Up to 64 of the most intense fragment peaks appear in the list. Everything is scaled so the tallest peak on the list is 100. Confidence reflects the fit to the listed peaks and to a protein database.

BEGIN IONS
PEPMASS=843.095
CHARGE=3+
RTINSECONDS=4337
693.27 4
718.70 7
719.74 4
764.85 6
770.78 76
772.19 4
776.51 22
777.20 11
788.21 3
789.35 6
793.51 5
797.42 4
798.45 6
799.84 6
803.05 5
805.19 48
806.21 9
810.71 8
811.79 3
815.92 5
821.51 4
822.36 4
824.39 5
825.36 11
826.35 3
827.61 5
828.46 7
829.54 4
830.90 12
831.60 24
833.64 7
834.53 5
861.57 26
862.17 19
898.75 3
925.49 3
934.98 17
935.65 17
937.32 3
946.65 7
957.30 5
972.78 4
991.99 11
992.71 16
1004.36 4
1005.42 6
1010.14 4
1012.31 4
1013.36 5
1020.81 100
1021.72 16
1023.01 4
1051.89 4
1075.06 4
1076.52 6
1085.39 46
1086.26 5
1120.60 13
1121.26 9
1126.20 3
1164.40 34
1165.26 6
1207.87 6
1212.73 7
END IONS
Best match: LSSAEGNFLGDYALVENLETTKR (near certain)
PTMs: none; Theoretical neutral mass: 2526.2602 Da; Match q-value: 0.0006; Precursor neutral mass: 2526.263 Da
Annotated peaks:
* 776.51 = y(13)^2 or y(21)^3
* 805.19 = y(14)^2
* 861.57 = y(7) or y(15)^2
* 934.98 = y(16)^2
* 991.99 = y(17)^2
* 1020.81 = y(18)^2
* 1085.39 = y(19)^2
* 1120.60 = y(20)^2
* 1164.40 = y(21)^2

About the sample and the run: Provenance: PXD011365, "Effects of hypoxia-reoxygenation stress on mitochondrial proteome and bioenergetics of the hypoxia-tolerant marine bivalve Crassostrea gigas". The sample is from Magallana gigas. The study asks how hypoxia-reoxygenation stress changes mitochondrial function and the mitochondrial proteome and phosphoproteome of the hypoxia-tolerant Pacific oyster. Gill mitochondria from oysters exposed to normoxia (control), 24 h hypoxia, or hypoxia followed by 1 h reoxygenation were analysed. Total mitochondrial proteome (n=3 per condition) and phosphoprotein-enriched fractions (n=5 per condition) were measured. Recorded for this sample: material: gill mitochondria. Proteins were cut into peptides with trypsin. How were the ions fragmented? By CID. Expect fragment mass errors of up to 0.5 m/z.